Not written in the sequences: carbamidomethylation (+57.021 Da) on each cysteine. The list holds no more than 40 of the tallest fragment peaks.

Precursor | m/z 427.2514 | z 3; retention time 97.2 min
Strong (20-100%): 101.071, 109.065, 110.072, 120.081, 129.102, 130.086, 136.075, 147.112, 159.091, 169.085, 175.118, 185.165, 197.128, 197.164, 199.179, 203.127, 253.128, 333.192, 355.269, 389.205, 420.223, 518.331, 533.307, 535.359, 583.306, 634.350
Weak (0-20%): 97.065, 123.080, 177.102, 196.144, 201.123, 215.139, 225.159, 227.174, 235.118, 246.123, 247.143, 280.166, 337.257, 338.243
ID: KLIYQTLSWK - almost certain
Modifications: none
Matched intensity: 48%
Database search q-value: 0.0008
Protein's organism: Mus musculus
Observed mass: 1278.732 Da
Residues whose order the peaks leave open: K1-I3
Annotation: 136.075 Y immonium, 129.102 y1-H2O, 420.223 y3, 147.112 y1, 159.091 W immonium, 130.086 y1-NH3, 101.071 Q immonium, 355.269 b3, 533.307 y4, 518.331 b4, 333.192 y2, 634.350 y5, 338.243 b3-NH3, 337.257 b3-H2O, 225.159 b2-NH3

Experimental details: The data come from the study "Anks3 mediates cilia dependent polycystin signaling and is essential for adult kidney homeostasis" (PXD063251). The biological material was derived from Mus musculus. Experimental condition: strain: Pkd1 flox/flox; Pax8rtTA; TetOCre; material: primary kidney cell culture; extract: anti-Anks3 immunoprecipitate, 75 kDa gel band. The enzyme used for digestion was trypsin. Spectra from Q Exactive Plus.